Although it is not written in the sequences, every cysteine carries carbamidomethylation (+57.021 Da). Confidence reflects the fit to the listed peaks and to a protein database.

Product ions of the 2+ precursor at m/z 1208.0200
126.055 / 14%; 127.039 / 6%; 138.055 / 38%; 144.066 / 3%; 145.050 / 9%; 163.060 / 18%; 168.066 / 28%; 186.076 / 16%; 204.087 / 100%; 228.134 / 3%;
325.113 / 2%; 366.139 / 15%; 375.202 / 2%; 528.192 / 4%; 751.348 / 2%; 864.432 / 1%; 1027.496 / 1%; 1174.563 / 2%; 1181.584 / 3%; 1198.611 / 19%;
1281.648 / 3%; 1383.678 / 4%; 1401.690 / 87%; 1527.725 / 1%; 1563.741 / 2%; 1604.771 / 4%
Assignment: INFYLN(+1216.42)GTEK - strong, 90%
Intensity explained: 83%
Backbone bonds with an ion: 2 of 9
Annotated peaks: 138.06 HexNAc fragment oxonium | 144.07 HexNAc fragment oxonium | 168.07 HexNAc-2H2O oxonium | 186.08 HexNAc-H2O oxonium | 204.09 HexNAc oxonium | 228.13 b2 | 366.14 HexHexNAc oxonium | 375.20 b3 | 528.19 Hex2HexNAc oxonium | 1198.61 Y0 | 1401.69 Y1 | 1604.77 Y2

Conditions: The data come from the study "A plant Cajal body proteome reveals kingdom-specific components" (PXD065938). Species of origin: Nicotiana benthamiana. The study isolates plant Cajal bodies from Nicotiana benthamiana leaves by fluorescence-activated nuclei and particle sorting of coilin-GFP-labelled particles and profiles them by label-free proteomics against nuclear input and negative-control samples. TurboID proximity labelling with Cajal body proteins as baits, against free TurboID, complements the isolated proteome. The deposited runs are search-engine peak list partitions, each pooling spectra from all samples of one experiment. Proteins were digested with trypsin. The software merged each recognised isotope cluster into one peak at charge 1.